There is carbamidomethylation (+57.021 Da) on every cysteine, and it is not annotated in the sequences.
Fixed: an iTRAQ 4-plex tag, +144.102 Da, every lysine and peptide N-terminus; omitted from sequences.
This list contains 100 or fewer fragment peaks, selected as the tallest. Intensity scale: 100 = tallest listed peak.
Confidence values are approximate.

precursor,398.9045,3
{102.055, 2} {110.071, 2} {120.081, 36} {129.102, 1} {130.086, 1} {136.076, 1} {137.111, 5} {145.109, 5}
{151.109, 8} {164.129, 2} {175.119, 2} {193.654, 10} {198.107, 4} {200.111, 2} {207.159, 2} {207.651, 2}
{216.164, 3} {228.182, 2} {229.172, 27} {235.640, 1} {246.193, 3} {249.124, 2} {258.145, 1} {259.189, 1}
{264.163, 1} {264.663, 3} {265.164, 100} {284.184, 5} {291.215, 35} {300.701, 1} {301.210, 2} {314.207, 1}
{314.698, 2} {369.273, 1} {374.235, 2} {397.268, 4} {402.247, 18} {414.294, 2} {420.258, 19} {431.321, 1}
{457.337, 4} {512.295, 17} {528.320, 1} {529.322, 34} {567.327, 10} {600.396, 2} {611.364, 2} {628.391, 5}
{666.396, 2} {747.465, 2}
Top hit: RLDVFEK 90%
PTMs: only the fixed ones
Molecular formula: C49[13C]6H91N13[15N]2O14
Theoretical neutral mass: 1193.7012 Da
Error: -8.0 ppm
Intensity explained: 76%
Backbone bonds with an ion: 6 of 6
Measured neutral mass: 1193.692 Da
Order not shown by the fragments: none
Annotation: 102.055: immonium E, 120.081: immonium F, 145.109: tag ion, 151.109: b1^2+, 207.651: b2^2+, 265.164: b3^2+, 291.215: y1, 301.210: b1, 314.698: b4^2+, 397.268: b2-NH3, 402.247: y2-H2O, 414.294: b2, 420.258: y2, 512.295: b3-NH3, 529.322: b3, 567.327: y3, 600.396: a4, 611.364: b4-NH3, 628.391: b4, 666.396: y4

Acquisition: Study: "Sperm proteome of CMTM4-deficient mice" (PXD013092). Biological source: Mus musculus. Digested with trypsin. Data acquired on Q Exactive.